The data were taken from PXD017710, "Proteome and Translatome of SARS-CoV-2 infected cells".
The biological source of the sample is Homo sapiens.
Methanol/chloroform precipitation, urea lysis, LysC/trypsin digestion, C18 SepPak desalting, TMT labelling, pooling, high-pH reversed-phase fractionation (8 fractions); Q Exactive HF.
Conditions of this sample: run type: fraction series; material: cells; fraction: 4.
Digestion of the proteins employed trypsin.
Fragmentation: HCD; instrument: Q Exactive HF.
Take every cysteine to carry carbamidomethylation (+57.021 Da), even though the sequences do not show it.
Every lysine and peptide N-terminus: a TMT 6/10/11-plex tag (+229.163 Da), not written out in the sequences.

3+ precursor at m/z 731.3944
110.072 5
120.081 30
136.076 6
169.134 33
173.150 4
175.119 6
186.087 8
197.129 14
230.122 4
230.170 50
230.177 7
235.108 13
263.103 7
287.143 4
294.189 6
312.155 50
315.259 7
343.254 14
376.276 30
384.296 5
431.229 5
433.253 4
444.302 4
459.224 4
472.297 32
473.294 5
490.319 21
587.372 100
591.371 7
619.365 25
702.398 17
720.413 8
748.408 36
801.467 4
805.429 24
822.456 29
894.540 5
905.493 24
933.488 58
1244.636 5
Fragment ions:
imm. F	120.081
int PV-CO	169.134
int GQ	186.087
int PV	197.129
whole tag	230.170
int DF-CO	235.108
int DF	263.103
y3++	294.189
int PVD	312.155
a1	315.259
b1	343.254
y1	376.276
a2	444.302
int PVDF	459.224
b2	472.297
y2-NH3	473.294
y2	490.319
y3	587.372
a3	591.371
b3	619.365
y4	702.398
a4	720.413
b4	748.408
y5	801.467
b5	805.429
a6	905.493
b6	933.488
b9	1244.636
Call: IEFEGQPVDFVDPNK (prob. 0.99)
Formula: C95[13C]8H156N20[15N]2O30
Theoretical neutral mass: 2191.1567 Da
Precursor error: +2.1 ppm
Share of listed intensity explained: 88%
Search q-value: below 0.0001
Protein: Carbamoyl-phosphate synthase [ammonia], mitochondrial (CPS1, P31327)
Location: 183-197
Organism: Homo sapiens
Observed mass: 2191.161 Da